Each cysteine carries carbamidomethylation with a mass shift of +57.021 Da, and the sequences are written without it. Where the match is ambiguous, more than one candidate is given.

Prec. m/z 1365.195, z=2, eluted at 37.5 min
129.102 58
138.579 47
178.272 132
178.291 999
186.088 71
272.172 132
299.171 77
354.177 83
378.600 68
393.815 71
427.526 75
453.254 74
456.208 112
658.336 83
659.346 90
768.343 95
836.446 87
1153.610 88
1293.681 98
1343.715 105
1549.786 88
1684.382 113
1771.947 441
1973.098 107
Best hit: NAIEDGCVVPGAGAVEVAIAEALVNYK, tentative
Identified fragments: y1-H2O = 129.102, b2 = 186.088, b3 = 299.171, y7 = 836.446, y18 = 1771.947

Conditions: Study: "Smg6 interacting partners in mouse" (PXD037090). The sample was sourced from Mus musculus. The protein sample was treated with trypsin for digestion. Spectra from LTQ Orbitrap Elite, fragmentation method HCD.